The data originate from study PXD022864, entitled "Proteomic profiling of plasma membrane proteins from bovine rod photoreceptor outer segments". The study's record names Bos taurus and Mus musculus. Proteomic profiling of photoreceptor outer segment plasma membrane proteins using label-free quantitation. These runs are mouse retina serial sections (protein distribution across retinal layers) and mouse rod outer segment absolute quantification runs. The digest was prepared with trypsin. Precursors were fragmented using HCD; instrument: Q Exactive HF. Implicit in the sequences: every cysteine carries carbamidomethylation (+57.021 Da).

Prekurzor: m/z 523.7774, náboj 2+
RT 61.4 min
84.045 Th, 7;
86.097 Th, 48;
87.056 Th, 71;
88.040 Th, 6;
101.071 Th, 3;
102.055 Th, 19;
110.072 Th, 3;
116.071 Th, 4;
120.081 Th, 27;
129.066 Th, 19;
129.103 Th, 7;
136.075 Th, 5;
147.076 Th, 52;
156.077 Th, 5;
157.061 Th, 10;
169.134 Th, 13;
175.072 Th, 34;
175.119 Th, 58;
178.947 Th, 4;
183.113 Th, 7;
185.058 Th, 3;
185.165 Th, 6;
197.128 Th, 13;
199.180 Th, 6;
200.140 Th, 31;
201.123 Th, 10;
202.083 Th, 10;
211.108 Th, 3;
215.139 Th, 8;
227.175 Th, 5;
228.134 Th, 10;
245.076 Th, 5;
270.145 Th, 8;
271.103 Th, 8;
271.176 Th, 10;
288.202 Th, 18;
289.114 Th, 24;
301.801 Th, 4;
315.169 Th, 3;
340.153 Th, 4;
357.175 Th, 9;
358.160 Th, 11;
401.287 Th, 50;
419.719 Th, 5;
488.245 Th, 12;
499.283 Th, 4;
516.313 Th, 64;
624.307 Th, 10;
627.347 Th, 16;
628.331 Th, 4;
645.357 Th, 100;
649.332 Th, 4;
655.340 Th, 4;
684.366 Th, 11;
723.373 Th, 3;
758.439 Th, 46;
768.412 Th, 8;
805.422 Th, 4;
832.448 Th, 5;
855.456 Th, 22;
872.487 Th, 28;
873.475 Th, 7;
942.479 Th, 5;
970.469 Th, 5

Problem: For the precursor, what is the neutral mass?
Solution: Subtract 1.00728 from the m/z and multiply the result by 2: 1045.540 Da.

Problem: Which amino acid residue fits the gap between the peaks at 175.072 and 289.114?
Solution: The step is 114.042; asparagine (N) has residue mass 114.043 and matches it.

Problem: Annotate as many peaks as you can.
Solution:
175.119 → y1
288.202 → y2
401.287 → y3
516.313 → y4
645.357 → y5
758.439 → y6
872.487 → y7
175.072 → b2
289.114 → b3
271.176 → y2-17
499.283 → y4-17
627.347 → y5-18
628.331 → y5-17
855.456 → y7-17
157.061 → b2-18
271.103 → b3-18
147.076 → a2
199.180 → LI-28 internal
200.140 → NL-28 internal
202.083 → SN internal
227.175 → LI internal
228.134 → NL internal
245.076 → ED internal
340.153 → LED-18 internal
357.175 → NLE internal
358.160 → LED internal
84.045 → immonium E-18
86.097 → immonium L/I
87.056 → immonium N
88.040 → immonium D
102.055 → immonium E

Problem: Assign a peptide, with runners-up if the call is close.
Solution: SSNLEDLIR - 99%

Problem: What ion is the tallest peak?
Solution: Assignment for m/z 645.357: y5, i.e. the last 5 residues (EDLIR), charge 1+.